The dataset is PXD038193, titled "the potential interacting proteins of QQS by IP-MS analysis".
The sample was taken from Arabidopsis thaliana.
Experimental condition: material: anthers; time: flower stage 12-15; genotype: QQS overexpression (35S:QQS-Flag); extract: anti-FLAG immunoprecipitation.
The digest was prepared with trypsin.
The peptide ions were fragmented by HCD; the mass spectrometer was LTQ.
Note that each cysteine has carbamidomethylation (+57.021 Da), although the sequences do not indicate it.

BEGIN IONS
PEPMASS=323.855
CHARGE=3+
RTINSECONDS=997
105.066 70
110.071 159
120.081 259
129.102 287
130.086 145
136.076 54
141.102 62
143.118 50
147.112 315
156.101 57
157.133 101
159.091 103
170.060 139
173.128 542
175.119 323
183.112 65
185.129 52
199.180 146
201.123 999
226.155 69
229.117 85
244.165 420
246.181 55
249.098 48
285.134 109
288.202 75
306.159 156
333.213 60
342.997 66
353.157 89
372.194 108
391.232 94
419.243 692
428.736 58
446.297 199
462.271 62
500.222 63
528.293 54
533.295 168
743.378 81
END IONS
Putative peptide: LLSQHFPK - confident
Modified residues: none
Bonds covered: 6 of 7
Protein match: (thale cress) hypothetical protein (At2g35605, A0A178VYP2)
Protein positions: 100-107
Measured neutral mass: 968.543 Da
Order not fixed by the main ion series: S3-Q4
Matched peaks:
147.112: y1+
244.165: y2+
391.232: y3+
528.293: y4+
743.378: y6+
372.194: y6++
428.736: y7++
129.102: y1-H2O+
130.086: y1-NH3+
226.155: y2-H2O+
199.180: a2+
353.157: internal SQH
500.222: internal SQHF
110.071: immonium H
120.081: immonium F